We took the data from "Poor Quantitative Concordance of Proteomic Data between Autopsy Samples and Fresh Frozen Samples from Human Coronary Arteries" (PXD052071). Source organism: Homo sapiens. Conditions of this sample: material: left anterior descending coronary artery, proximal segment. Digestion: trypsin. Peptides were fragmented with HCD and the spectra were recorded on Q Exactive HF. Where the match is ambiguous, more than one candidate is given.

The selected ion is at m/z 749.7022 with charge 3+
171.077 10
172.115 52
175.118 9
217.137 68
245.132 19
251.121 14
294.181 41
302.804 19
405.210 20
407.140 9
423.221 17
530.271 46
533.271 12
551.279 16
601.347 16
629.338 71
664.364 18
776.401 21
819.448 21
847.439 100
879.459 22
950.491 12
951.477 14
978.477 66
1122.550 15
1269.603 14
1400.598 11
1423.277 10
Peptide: RATSNVFAMFDQSQIQEFK
P(correct): 99%
Modifications: none
Intensity explained: 65%
Bond coverage: 11 of 18
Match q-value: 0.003
Peptide ends: one end was not made by the enzyme
Order taken from the database: R1-N5, D11-Q12, S13-Q14, F18-K19
Assigned peaks: 847.44 b8; 629.34 b6; 978.48 b9; 530.27 b5; 294.18 y2; 879.46 y7; 819.45 a8; 776.40 b7; 405.21 y3-H2O; 664.36 y5; 423.22 y3; 551.28 y4; 1122.55 y9; 1269.60 y10; 533.27 y4-H2O